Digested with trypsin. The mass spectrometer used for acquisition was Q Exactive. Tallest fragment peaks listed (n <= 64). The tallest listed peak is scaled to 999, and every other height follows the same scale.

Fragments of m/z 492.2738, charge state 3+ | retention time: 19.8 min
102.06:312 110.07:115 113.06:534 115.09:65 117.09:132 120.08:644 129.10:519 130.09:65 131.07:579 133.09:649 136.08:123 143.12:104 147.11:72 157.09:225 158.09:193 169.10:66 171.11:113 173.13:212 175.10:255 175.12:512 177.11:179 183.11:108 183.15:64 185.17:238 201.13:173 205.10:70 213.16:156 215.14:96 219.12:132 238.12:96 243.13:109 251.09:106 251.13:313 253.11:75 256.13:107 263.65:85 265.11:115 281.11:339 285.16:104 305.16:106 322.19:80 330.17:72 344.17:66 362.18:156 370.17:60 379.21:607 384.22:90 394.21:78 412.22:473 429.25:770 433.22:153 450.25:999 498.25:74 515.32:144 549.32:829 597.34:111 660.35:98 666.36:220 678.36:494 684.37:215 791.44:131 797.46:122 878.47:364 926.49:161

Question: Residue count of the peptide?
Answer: 14 residues in total.

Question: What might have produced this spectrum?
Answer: KVSNPASLEVAGFR
Conf.: near certain
Alternative assignments: nothing close

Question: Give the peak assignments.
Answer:
102.06,immonium E
120.08,immonium F
143.12,internal VA-CO
158.09,y_1-NH3
169.10,internal PA
171.11,internal VA
175.12,y_1
205.10,internal GF
215.14,internal LE-CO
238.12,internal PAS-H2O
243.13,internal LE
256.13,internal PAS
263.65,b_5²⁺
305.16,y_2-NH3
322.19,y_2
330.17,internal SLE
362.18,y_3-NH3
370.17,internal SNPA
379.21,y_3
412.22,b_4-NH3
429.25,b_4
433.22,y_4-NH3
450.25,y_4
498.25,internal PASLE
549.32,y_5
597.34,b_6
660.35,y_6-H2O
666.36,b_7-H2O
678.36,y_6
684.37,b_7
791.44,y_7
797.46,b_8
878.47,y_8
926.49,b_9